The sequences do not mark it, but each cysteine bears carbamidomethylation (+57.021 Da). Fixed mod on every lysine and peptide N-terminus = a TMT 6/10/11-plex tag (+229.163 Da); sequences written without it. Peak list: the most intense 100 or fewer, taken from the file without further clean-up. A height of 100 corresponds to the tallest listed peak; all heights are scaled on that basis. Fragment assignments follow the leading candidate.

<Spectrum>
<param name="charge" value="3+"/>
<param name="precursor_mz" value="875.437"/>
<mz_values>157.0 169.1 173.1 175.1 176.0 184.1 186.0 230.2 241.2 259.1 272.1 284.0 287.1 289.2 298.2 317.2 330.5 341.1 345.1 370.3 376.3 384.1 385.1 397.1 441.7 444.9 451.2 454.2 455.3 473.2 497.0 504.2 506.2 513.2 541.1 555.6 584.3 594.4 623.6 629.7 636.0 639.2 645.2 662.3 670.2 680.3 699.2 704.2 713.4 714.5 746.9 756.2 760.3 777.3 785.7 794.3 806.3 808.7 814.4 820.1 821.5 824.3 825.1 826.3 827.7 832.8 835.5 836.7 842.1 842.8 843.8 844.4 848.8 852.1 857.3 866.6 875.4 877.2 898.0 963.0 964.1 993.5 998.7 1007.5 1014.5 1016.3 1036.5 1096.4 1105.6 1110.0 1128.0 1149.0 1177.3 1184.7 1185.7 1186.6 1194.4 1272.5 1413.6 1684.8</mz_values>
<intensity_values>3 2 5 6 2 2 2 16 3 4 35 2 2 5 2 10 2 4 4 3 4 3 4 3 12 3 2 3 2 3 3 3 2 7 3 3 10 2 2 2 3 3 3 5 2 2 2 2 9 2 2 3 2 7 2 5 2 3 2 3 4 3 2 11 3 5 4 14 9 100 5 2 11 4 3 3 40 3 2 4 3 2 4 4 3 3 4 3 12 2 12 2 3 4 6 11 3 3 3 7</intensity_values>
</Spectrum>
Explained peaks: 175.1 (y_1), 272.1 (y_2), 289.2 (a_1), 317.2 (b_1), 341.1 (y_3-H3PO4), 441.7 (y_6-H3PO4++), 454.2 (y_4-H3PO4), 513.2 (b_3), 584.3 (b_4), 680.3 (y_11-H3PO4++), 713.4 (b_5), 714.5 (b_5 13C), 842.8 (precursor-H3PO4+++), 1007.5 (y_19-H3PO4++), 1105.6 (y_21-H3PO4++), 1128.0 (b_20-H3PO4++), 1185.7 (y_9-H3PO4), 1684.8 (y_16-H3PO4)
Peptide call: SPVAEEPGGGGSSSSEAKLS(+79.97)PR
Confidence in the match: 0.95
Monoisotopic mass: 2623.2896 Da
Share of listed intensity explained: 42%
Cleavages seen: 6 of 21
From protein: SH3 domain-binding protein 5-like (SH3BP5L, Q7L8J4)
Species: Homo sapiens
Order not shown by the fragments: P2-V3, E6-S20

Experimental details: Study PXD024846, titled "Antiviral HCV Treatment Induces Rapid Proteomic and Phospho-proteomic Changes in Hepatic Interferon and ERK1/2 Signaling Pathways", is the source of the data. Sample: Homo sapiens. Experimental condition: material: liver biopsy; clinical group: chronic hepatitis C virus infection; treatment: before and after direct-acting antiviral therapy mixed in TMT plex. Instrument used: Orbitrap Fusion. Fragment masses are of low resolution, good to about 0.5 m/z.